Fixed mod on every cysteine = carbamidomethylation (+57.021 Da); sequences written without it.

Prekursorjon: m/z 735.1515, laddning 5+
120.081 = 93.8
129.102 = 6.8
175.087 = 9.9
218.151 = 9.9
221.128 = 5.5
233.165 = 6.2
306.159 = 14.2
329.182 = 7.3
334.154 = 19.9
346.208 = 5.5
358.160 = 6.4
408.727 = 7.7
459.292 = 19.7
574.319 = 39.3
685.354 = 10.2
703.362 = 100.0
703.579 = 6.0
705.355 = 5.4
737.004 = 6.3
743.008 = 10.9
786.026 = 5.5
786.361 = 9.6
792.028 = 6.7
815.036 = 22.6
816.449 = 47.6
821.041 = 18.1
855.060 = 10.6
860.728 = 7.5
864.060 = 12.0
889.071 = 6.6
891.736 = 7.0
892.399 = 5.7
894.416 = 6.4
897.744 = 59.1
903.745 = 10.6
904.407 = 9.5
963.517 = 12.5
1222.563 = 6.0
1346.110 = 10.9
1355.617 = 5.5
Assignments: y2 (218.151); y3 (346.208); y4 (459.292); y5 (574.319); y6 (703.362); y7 (816.449); y7++ (408.727); y8 (963.517); b2 (334.154); b15++ (894.416); b19+++ (743.008); b20+++ (792.028); b21+++ (821.041); b23+++ (903.745); y1-H2O (129.102); y3-NH3 (329.182); y6-H2O (685.354); b23-H2O++ (1346.110); a2 (306.159); int. LED (358.160); F immonium (120.081)
Candidates, best first:
  FWMNKSTSKSVQMMTQSHSFSFTFLEDLQAK	fairly confident, 90%
Mods: none | Elemental formula: C164H247N41O49S3 | Theoretical neutral mass: 3670.7258 Da | Matched intensity: 69% | From protein: Serpin B13 (SERPINB13, Q9UIV8) | Species: Homo sapiens | Measured neutral mass: 3670.721 Da | Order not fixed by the main ion series: F1-W2, M3-T15, Q16-S19, F22-T23, A30-K31

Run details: The origin of the sample is Homo sapiens. Proteins were subjected to digestion with trypsin. Fragmented using HCD.